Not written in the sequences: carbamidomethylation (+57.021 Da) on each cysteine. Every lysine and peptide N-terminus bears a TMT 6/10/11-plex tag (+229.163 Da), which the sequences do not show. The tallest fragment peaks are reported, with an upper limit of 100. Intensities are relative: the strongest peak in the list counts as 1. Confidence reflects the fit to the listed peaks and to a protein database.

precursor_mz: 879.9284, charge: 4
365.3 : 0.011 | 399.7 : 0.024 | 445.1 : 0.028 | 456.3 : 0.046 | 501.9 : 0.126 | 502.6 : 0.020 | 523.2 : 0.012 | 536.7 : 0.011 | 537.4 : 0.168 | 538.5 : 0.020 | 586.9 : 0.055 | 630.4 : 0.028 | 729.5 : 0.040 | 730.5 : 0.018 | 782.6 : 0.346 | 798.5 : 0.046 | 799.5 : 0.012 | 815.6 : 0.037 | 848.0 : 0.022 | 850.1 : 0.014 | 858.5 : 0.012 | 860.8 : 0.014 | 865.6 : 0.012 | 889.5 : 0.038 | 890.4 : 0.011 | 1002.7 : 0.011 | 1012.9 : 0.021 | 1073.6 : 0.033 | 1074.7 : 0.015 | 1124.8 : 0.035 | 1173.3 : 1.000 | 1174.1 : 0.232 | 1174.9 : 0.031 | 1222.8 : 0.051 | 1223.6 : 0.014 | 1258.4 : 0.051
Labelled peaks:
ion	m/z
y19++	1124.8
y20++	1173.3
y20+++	782.6
y21++	1222.8
y21+++	815.6
y22++	1258.4
b4	630.4
b5	729.5
b6	889.5
b7++	501.9
b8	1073.6
b8++	537.4
b9++	586.9
b5 13C	730.5
b6 13C	890.4
b8 13C	1074.7
Peptide call: ASEIVCLAVPPPDTHGFEHTFEVYTEGER - probable
Mods: only the fixed ones | Precursor mass error: -0.7 ppm | Backbone bonds with an ion: 7 of 28 | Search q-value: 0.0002 | Species: Homo sapiens

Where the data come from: The analysed material came from Homo sapiens. Sample details: fraction: 2. The peptides result from digestion with trypsin. Fragmentation by CID; spectra measured on Orbitrap Fusion Lumos. MS2 resolution: low (0.5 m/z tolerance).